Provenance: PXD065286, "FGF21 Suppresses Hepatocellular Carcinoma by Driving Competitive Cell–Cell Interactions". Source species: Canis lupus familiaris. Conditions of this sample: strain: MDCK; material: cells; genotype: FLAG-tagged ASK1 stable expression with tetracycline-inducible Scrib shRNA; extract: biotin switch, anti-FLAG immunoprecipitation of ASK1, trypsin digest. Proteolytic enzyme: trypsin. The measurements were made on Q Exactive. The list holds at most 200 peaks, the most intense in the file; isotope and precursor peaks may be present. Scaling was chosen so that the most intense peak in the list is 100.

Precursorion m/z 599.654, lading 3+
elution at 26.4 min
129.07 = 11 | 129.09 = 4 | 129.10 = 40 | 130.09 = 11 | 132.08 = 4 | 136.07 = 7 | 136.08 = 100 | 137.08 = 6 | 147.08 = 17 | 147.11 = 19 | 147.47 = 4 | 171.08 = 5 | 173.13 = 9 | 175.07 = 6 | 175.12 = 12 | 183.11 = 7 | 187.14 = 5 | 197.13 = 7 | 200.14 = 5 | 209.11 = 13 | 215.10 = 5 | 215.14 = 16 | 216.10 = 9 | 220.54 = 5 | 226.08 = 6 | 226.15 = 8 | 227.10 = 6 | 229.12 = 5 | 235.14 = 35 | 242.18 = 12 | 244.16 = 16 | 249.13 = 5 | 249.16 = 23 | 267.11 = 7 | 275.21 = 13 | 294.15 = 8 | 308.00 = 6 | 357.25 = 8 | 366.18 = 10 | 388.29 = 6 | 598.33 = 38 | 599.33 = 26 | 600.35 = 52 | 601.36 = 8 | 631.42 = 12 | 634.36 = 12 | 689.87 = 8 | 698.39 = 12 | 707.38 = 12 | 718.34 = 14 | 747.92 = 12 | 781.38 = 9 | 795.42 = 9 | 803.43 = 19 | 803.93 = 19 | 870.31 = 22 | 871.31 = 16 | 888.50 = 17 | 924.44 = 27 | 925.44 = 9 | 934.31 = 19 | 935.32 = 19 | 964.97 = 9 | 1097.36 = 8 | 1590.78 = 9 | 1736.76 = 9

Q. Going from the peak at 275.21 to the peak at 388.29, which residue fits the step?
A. The separation is 113.08, consistent with leucine or isoleucine (L/I) at residue mass 113.08.

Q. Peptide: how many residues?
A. Peptide length = 16 residues.

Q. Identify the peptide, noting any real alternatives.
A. SSQVEHLQQEAATLKK
Posterior probability: 99%
Next best: none

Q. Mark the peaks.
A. y1 +K at 147.11; y2 +K at 275.21; y3 +L at 388.29; y6 +AAT at 631.42; y8 +QE at 888.50; y12^2 at 698.39; y13^2 +V at 747.92; b2 +SS at 175.07; b7 at 781.38; y1-18 at 129.10; y1-17 at 130.09; y12-17^2 at 689.87; y14-17^2 at 803.43; a2 at 147.08; internal VEH at 366.18

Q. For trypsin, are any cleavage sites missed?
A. 1, on the C-terminal side of K15.

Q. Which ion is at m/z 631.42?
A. It is y6 at m/z 631.42: the last 6 residues (AATLKK), charge 1+.

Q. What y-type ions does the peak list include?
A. y1, y2, y3, y6, y8, y12 and y13.